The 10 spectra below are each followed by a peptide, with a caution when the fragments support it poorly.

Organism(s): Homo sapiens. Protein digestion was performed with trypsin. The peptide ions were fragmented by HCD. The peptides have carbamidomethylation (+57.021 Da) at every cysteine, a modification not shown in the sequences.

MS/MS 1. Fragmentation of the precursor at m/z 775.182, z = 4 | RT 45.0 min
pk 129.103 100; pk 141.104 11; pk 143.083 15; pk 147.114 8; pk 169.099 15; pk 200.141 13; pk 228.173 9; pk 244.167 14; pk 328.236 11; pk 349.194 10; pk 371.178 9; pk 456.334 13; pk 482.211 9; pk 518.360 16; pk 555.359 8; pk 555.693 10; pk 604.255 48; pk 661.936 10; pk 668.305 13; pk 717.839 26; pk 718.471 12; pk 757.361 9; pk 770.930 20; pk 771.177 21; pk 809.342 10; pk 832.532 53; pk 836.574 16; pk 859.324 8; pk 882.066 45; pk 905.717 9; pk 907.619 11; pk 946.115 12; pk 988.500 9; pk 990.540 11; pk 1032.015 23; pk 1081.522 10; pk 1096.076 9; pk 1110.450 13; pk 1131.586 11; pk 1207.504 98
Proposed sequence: KAKKPALVAKSSILLDVKPWDDETDMAK - 0.99
Mods: none; Elemental formula: C139H233N35O42S; Calculated mass: 3096.6893 Da; Explained intensity: 88%; Backbone bonds with an ion: 17 of 27; Source protein: Elongation factor 1-beta (EEF1B2, P24534); Position in protein: 130-157
Marked peaks:
147.114 y1
349.194 y3
809.342 y7
1110.450 y9
1207.504 y10
604.255 y10 2+
668.305 y11 2+
717.839 y12 2+
988.500 y17 2+
1032.015 y18 2+
1131.586 y20 2+
990.540 y27 3+
200.141 b2
328.236 b3
456.334 b4
836.574 b8
907.619 b9
518.360 b10 2+
661.936 b13 2+
718.471 b14 2+
832.532 b16 2+
555.359 b16 3+
882.066 b17 2+
946.115 b18 2+
129.103 y1-H2O
770.930 p-NH3 4+
141.104 internal PA-CO
169.099 internal PA
228.173 internal VK
555.693 b16 3+ 13C
771.177 p-NH3 4+ 13C

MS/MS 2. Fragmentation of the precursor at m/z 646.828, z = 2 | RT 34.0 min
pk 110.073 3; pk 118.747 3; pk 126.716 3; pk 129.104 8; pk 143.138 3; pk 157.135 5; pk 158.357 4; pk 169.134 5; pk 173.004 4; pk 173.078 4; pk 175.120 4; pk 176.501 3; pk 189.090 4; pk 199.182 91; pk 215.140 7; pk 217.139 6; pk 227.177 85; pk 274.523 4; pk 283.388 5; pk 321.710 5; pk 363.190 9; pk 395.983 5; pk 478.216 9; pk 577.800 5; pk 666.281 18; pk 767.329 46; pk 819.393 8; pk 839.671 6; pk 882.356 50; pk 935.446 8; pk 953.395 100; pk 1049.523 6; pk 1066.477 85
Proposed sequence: ILIAN(+0.98)TGMDTDK - 0.99
Mods: deamidation on N5; Elemental formula: C54H93N13O21S; Calculated mass: 1291.6330 Da; Explained intensity: 82%; Backbone bonds with an ion: 7 of 11; Source protein: T-complex protein 1 subunit beta (CCT2, P78371); Position in protein: 237-248
Marked peaks:
363.190 y3
478.216 y4
666.281 y6
767.329 y7
882.356 y8
953.395 y9
1066.477 y10
227.177 b2
129.104 y1-H2O
199.182 a2

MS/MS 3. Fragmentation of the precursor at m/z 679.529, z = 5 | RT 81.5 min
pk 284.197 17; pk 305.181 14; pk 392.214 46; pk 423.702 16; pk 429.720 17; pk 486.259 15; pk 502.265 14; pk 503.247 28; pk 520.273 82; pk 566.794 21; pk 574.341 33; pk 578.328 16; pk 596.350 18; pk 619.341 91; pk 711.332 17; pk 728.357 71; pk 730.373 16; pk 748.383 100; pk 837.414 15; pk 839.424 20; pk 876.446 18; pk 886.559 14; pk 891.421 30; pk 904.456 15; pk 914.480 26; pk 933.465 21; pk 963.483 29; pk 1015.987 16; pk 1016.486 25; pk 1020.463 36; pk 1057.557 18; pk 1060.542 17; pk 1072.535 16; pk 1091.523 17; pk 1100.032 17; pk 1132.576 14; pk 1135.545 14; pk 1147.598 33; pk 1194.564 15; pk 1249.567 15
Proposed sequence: KDIENQYETQITQIEHEVSSSGQEVQSSAK selected as M+1 - 0.90
Mods: none; Elemental formula: C141H226N40O57; Calculated mass: 3391.6016 Da; Explained intensity: 69%; Backbone bonds with an ion: 14 of 29; Source protein: Keratin, type I cytoskeletal 9 (KRT9, P35527); Position in protein: 339-368
Marked peaks:
305.181 y3
392.214 y4
520.273 y5
619.341 y6
748.383 y7
876.446 y8
933.465 y9
1194.564 y12
1015.987 y19 2+
1072.535 y20 2+
486.259 b4
728.357 b6
891.421 b7
1020.463 b8
1249.567 b10
1100.032 b18 2+
502.265 y5-H2O
503.247 y5-NH3
730.373 y7-H2O
429.720 y8-H2O 2+
711.332 b6-NH3
1091.523 b18-NH3 2+
1016.486 y19 2+ 13C

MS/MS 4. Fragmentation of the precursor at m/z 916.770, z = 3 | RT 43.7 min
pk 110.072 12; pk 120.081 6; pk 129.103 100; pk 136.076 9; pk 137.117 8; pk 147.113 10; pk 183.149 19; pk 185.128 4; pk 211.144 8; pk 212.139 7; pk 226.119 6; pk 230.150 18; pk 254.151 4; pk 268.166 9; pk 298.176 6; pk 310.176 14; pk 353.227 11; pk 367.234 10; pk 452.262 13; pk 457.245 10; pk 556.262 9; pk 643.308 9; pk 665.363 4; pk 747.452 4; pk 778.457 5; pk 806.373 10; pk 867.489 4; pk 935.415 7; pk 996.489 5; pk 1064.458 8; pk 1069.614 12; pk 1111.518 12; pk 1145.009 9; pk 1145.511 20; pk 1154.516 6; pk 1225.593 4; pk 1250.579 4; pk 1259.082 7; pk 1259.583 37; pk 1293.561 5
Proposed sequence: TKPIWTRNTEDITQEEYGEFYK - 0.90
Mods: none; Elemental formula: C124H182N30O41; Calculated mass: 2747.3079 Da; Explained intensity: 45%; Backbone bonds with an ion: 9 of 21; Source protein: Putative heat shock protein HSP 90-beta 2 (HSP90AB2P, Q58FF8); Position in protein: 207-228
Marked peaks:
147.113 y1
310.176 y2
457.245 y3
643.308 y5
806.373 y6
935.415 y7
1064.458 y8
1293.561 y10
230.150 b2
129.103 y1-H2O
212.139 b2-H2O
120.081 Imm-F
136.076 Imm-Y

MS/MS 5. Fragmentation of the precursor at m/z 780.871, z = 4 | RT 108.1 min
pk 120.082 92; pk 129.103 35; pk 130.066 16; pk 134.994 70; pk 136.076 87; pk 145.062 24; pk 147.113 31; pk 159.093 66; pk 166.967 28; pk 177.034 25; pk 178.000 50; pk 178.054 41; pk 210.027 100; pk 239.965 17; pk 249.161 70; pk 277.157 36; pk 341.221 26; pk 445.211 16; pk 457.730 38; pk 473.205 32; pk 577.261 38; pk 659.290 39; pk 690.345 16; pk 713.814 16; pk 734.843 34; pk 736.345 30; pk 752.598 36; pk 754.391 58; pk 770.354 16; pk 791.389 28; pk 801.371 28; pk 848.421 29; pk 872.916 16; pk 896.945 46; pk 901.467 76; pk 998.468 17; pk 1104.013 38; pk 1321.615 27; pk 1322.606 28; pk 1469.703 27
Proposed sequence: LPDSHHINPDSYYLFADTWKEEWEK - 0.90
Mods: none; Elemental formula: C145H198N34O44; Calculated mass: 3119.4301 Da; Explained intensity: 41%; Backbone bonds with an ion: 8 of 24; Source protein: Protein Jade-3 (JADE3, Q92613); Position in protein: 54-78
Marked peaks:
147.113 y1
848.421 y6
1321.615 y10
734.843 y11 2+
791.389 y12 2+
872.916 y13 2+
1104.013 y17 2+
736.345 y17 3+
752.598 y24 4+
457.730 b8 2+
770.354 b13 2+
129.103 y1-H2O
130.066 y2-NH3 2+
445.211 y3-NH3
120.082 Imm-F
136.076 Imm-Y
159.093 Imm-W

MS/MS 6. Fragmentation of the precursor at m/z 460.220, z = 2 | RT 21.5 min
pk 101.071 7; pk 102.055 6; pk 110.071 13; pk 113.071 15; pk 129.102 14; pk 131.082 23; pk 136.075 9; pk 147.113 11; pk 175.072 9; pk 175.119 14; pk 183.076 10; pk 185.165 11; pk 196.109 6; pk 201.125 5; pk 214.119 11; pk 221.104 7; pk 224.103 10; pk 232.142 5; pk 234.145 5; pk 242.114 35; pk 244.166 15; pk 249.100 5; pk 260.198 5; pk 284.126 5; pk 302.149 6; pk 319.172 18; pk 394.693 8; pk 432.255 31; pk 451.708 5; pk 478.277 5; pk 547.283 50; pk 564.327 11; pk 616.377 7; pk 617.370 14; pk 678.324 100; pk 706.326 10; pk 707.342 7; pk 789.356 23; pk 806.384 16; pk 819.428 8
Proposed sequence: (+42.01)-AQMDLSGR - 0.99
Mods: acetylation on the N-terminus; Elemental formula: C36H62N12O14S; Calculated mass: 918.4229 Da; Explained intensity: 60%; Backbone bonds with an ion: 7 of 7; Source protein: Coagulation factor XIII A chain (F13A1, P00488); Position in protein: 246-253
Marked peaks:
175.119 y1
232.142 y2
319.172 y3
432.255 y4
547.283 y5
678.324 y6
806.384 y7
242.114 b2
302.149 y3-NH3
789.356 y7-NH3
394.693 y7-H2O 2+
224.103 b2-H2O
214.119 a2
451.708 p-NH3 2+
201.125 internal LS
101.071 Imm-Q

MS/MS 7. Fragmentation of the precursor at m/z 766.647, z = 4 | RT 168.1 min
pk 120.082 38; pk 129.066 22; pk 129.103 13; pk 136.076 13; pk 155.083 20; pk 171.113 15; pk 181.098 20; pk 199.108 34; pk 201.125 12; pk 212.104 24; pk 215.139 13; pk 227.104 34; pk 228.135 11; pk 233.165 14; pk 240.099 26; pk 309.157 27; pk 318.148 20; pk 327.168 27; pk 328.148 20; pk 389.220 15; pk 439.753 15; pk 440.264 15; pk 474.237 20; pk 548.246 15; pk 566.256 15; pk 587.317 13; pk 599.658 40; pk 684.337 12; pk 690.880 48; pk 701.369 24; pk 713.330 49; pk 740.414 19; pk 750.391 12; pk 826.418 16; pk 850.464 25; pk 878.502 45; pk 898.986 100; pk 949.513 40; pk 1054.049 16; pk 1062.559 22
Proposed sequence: (-17.03)-QQPTQFINPETPGYVGFANLPNQVHRK - 0.90
Mods: cyclisation to pyroglutamate on the N-terminus; Elemental formula: C139H207N39O40; Calculated mass: 3062.5363 Da; Explained intensity: 86%; Backbone bonds with an ion: 11 of 26; Source protein: Septin-2 (SEPTIN2, Q15019); Position in protein: 4-30
Marked peaks:
878.502 y7
439.753 y7 2+
690.880 y12 2+
740.414 y13 2+
850.464 y15 2+
898.986 y16 2+
599.658 y16 3+
949.513 y17 2+
1062.559 y19 2+
240.099 b2
566.256 b5
713.330 b6
826.418 b7
129.103 y1-H2O
1054.049 y19-NH3 2+
548.246 b5-H2O
212.104 a2
309.157 a3
155.083 internal PG
171.113 internal PT-CO
181.098 internal PT-H2O
199.108 internal PT
227.104 internal PE
228.135 internal IN
318.148 internal PGY
327.168 internal QPT
389.220 internal QFI
474.237 internal PTQF
701.369 internal PTQFIN
120.082 Imm-F
136.076 Imm-Y

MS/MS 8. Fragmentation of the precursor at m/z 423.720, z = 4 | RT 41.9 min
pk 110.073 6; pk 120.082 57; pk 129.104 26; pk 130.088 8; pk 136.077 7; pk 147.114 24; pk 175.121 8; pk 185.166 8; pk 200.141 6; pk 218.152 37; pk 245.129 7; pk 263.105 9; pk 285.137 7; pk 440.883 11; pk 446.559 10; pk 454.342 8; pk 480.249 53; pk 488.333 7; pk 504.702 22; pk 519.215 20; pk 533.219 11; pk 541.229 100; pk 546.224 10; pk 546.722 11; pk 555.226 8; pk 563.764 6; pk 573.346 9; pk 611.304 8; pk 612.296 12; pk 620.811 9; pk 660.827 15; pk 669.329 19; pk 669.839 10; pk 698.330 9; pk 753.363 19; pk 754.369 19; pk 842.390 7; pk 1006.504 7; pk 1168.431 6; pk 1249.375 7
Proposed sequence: ALTVPELTQQMFDAK - 0.90
Mods: none; Elemental formula: C75H122N18O24S; Calculated mass: 1690.8600 Da; Explained intensity: 36%; Backbone bonds with an ion: 4 of 14
Marked peaks:
147.114 y1
218.152 y2
480.249 y4
754.369 y13 2+
129.104 y1-H2O
130.088 y1-NH3
200.141 y2-H2O
120.082 Imm-F

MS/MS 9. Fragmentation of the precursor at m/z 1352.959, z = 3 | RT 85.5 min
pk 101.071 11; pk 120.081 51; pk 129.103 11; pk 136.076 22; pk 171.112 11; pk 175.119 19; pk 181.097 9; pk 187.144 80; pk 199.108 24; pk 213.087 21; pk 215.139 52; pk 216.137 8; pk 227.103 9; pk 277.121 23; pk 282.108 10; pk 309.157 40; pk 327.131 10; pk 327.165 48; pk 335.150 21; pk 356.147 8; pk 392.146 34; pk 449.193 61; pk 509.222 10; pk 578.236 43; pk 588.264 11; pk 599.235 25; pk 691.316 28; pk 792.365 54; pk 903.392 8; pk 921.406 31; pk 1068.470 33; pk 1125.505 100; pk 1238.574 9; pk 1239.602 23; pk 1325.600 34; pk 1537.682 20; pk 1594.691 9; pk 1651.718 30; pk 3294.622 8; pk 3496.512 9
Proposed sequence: TLFEDAGYLKTPEENEPTQLEGGPDSLGFETLENCR - 0.90
Mods: only the fixed ones; Elemental formula: C175H266N44O65S; Calculated mass: 4055.8582 Da; Explained intensity: 90%; Backbone bonds with an ion: 16 of 35; Source protein: N-acetylglucosamine-1-phosphotransferase subunit gamma (GNPTG, Q9UJJ9); Position in protein: 211-246
Marked peaks:
175.119 y1
335.150 y2
449.193 y3
578.236 y4
691.316 y5
792.365 y6
921.406 y7
1068.470 y8
1125.505 y9
1238.574 y10
1325.600 y11
1537.682 y13
1594.691 y14
1651.718 y15
215.139 b2
1239.602 b11
903.392 y7-H2O
588.264 b5-H2O
187.144 a2
171.112 internal LG
181.097 internal TP-H2O
199.108 internal TP
213.087 internal PD
227.103 internal PE
309.157 internal PTQ-H2O
327.131 internal GGPD
327.165 internal PTQ
356.147 internal PEE
392.146 internal FED
101.071 Imm-Q
120.081 Imm-F
136.076 Imm-Y

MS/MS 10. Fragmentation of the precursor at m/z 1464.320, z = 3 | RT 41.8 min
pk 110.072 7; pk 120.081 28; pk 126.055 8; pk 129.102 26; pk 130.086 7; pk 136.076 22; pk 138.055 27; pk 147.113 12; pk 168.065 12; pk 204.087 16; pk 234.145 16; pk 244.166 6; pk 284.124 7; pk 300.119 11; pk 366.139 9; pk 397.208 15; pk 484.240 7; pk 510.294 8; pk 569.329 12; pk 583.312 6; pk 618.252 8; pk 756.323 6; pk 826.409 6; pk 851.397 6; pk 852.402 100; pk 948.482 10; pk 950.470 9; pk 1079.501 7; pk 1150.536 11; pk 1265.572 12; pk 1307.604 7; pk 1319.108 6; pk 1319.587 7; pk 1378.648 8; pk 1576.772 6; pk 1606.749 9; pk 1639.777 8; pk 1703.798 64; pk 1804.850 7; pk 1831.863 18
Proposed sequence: GFYPSDIAVEWESSGQPENNYNTTPPMLDSDGSFFLYSK selected as M+1 - 0.50; GFYPSDIAVEWESSGQPENN(+0.98)YNTTPPMLDSDGSFFLYSK - 0.15; GFYPSDIAVEWESSGQPEN(+0.98)NYNTTPPMLDSDGSFFLYSK - 0.10; GFYPSDIAVEWESSGQPENNYN(+0.98)TTPPMLDSDGSFFLYSK - 0.10; something unlisted - 0.15
Source protein: Immunoglobulin heavy constant gamma 3 (IGHG3, P01860); Position in protein: 301-339
Marked peaks (top candidate):
147.113 y1
234.145 y2
397.208 y3
510.294 y4
948.482 y8
1150.536 y10
1378.648 y12
1606.749 y14
1703.798 y15
852.402 y15 2+
1804.850 y16
1319.108 y23 2+
851.397 b8
950.470 b9
1079.501 b10
1265.572 b11
129.102 y1-H2O
130.086 y1-NH3
300.119 internal PSD
484.240 internal PSDIA
583.312 internal PSDIAV
618.252 internal PENNY
120.081 Imm-F
136.076 Imm-Y